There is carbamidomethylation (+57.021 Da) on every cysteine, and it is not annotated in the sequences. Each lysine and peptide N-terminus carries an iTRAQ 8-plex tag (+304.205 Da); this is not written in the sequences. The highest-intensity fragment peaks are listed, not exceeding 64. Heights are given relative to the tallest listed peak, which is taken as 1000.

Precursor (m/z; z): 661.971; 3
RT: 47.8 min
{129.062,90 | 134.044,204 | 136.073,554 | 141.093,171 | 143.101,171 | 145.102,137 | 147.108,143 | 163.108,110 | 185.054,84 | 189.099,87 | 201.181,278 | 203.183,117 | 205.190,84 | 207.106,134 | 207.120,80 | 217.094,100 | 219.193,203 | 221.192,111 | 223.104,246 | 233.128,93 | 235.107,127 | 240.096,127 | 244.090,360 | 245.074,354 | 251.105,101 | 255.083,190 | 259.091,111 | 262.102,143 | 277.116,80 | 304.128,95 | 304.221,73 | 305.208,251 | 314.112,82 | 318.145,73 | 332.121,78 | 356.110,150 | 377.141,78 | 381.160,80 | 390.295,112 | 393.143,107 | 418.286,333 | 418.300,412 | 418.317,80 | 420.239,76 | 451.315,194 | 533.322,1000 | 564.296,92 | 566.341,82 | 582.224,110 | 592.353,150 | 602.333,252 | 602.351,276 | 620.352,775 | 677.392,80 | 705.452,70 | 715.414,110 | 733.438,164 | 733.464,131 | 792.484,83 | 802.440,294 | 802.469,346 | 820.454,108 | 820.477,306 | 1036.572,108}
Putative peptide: LDSLSFSYNNFEED
Estimated confidence: fair, 80%
Observed mass: 1982.891 Da
Identified fragments:
134.044  y1+
418.300  b1+
533.322  b2+
620.352  b3+
733.438  b4+
820.477  b5+
245.074  y2-H2O+
602.351  b3-H2O+
802.469  b5-H2O+
1036.572  b7-H2O+
390.295  a1+
592.353  a3+
235.107  SF internal
259.091  EE internal
277.116  FE internal
136.073  imm Y

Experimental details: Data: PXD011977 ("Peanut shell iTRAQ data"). The biological material was derived from Arachis hypogaea. Conditions of this sample: run type: fraction series; material: shell; extract: high-pH reversed-phase peptide fraction; itraq channels: mixed treatment conditions. Digestion of the proteins employed trypsin. The spectra were recorded on TripleTOF 5600.